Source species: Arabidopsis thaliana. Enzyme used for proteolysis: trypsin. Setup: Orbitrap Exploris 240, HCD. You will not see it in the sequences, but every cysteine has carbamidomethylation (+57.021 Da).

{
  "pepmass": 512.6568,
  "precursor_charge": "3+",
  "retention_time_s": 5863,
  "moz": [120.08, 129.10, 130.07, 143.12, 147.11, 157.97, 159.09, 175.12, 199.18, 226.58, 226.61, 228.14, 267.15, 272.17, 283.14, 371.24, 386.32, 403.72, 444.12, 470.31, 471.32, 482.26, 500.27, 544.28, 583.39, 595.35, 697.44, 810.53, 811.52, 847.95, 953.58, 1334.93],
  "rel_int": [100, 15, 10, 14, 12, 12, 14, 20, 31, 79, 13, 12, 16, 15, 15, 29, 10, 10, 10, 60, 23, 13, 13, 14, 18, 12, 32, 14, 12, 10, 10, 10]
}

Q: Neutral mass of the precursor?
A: Computed: 1534.949 Da. Method: (m/z − 1.00728) × 3.

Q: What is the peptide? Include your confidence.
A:
1. LLGLDTILNIVVPR, probability 0.99

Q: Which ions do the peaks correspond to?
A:
m/z 175.12: y1
m/z 199.18: a2
m/z 272.17: y2
m/z 371.24: y3
m/z 470.31: y4
m/z 583.39: y5
m/z 595.35: b6-H2O
m/z 697.44: y6
m/z 810.53: y7
m/z 953.58: b9

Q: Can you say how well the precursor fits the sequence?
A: The calculated value is m/z 512.6555, and the resulting error is +2.5 ppm.